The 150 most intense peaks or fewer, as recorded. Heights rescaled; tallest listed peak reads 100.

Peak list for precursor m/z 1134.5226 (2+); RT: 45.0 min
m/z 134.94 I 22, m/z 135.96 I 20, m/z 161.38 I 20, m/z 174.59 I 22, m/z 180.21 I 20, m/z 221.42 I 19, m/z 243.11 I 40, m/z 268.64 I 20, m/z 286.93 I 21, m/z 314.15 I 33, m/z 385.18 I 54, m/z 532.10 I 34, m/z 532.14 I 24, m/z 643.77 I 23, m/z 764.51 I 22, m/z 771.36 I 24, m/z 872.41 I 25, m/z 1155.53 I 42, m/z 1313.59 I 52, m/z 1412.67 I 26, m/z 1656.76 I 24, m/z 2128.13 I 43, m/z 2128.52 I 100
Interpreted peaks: 771.36 is y7, 872.41 is y8, 1155.53 is y11, 1313.59 is y13, 1412.67 is y14, 243.11 is b2, 314.15 is b3, 385.18 is b4
Peptide candidates:
1) NQAAVEAGDVASPADTPEHSSSK (prob. 0.90)
PTMs: none
Chemical formula: C92H146N28O39
Calculated monoisotopic mass: 2267.0302 Da
Mass error: +0.2 ppm
Matched intensity: 40%
From protein: Proliferation marker protein Ki-67 (Mki67, E9PVX6)
Residues: 362-384
Species: Mus musculus
Measured neutral mass: 2267.031 Da
Order not fixed by the main ion series: N1-Q2, V5-D9, A11-S12, P13-D15, P17-K23

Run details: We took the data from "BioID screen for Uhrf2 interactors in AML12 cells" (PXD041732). In terms of species, the sample is from Mus musculus. Recorded for this sample: strain: AML12; material: hepatocyte cell line cells; genotype: doxycycline-inducible Uhrf2-BioID; treatment: doxycycline + MG-132; dose: doxycycline 10 ug/ml, MG-132 5 uM; medium: DMEM, 10% FBS, 1% penicillin/streptomycin, 50 uM biotin; extract: streptavidin pull-down of biotinylated proteins. Peptides were produced with trypsin as the protease. Mass spectrometer used: Q Exactive HF.